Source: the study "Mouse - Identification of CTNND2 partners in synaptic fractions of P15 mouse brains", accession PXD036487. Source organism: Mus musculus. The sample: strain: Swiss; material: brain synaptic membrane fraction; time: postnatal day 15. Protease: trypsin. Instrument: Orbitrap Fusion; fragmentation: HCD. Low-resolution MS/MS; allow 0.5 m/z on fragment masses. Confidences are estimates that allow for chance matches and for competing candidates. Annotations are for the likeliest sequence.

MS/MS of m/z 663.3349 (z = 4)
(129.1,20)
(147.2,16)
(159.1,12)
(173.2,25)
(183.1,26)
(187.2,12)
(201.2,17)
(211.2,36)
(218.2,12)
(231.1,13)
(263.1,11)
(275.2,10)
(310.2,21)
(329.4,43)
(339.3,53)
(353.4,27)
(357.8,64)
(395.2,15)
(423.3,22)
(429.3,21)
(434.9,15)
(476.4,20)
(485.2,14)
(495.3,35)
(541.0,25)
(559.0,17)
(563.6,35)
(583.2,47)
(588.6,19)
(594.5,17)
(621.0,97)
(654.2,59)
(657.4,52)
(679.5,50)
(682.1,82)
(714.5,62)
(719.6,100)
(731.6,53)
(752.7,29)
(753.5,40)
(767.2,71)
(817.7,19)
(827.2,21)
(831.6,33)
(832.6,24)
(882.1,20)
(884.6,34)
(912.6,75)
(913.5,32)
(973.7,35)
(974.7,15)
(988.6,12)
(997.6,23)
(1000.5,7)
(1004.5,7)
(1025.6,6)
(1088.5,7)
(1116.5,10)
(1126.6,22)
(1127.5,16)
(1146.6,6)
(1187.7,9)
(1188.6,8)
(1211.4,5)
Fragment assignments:
y1+ 147.2
y6+ 657.4
y6++ 329.4
y7+ 714.5
y7++ 357.8
y9+ 884.6
y11+ 1146.6
y17++ 973.7
y19+++ 719.6
b4+ 495.3
b6++ 353.4
b11++ 679.5
b12++ 752.7
b15++ 912.6
b17++ 997.6
y1-H2O+ 129.1
b17-H2O++ 988.6
Ranking:
* NSRHPIFNEDFFFDGLGPASVRK (near certain)
Modified residues: none
Formula: C121H176N34O34
Mass error: +0.6 ppm
Explained intensity: 37%
Cleavages seen: 9 of 22
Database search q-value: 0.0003
Source protein: C2 calcium-dependent domain-containing protein 4C (C2cd4c, Q5HZI2)